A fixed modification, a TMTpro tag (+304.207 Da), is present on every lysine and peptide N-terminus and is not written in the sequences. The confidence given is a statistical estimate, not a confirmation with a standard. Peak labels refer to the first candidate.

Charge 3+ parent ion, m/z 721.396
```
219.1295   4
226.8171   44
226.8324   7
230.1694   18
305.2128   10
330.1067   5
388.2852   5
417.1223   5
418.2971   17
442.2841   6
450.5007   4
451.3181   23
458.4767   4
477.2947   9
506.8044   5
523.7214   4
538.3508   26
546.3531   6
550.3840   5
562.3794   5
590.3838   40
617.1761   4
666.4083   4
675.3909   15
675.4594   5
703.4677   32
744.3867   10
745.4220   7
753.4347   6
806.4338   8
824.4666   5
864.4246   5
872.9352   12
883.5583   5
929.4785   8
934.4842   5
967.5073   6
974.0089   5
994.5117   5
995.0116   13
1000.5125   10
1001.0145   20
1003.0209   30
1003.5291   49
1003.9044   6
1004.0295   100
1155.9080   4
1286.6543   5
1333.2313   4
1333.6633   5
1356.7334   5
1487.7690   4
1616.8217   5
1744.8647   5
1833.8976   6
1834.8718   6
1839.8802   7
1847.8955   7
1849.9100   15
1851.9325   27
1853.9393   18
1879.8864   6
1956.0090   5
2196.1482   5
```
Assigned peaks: 883.5583 = y4, 442.2841 = y4(2+), 506.8044 = y5(2+) +E, 1356.7334 = y8 +QSE, 1487.7690 = y9 +M, 744.3867 = y9(2+), 1616.8217 = y10 +E, 1744.8647 = y11 +Q, 872.9352 = y11(2+), 418.2971 = b1 +L, 546.3531 = b2 +Q, 675.3909 = b3 +E, 806.4338 = b4 +M, 934.4842 = b5 +Q, 994.5117 = b11(2+), 590.3838 = y2-17, 703.4677 = y3-17, 864.4246 = y11-17(2+), 305.2128 = cleaved tag
Rank 1: LQEMQSEEYLKR, probability 99%
Chemical formula: C82[13C]14H158N20[15N]4O29S | Explained intensity: 26% | Residues the ladder does not order: S6-E7, Y9-K11

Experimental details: Proteolytic enzyme: trypsin. The instrument used was Orbitrap Fusion Lumos.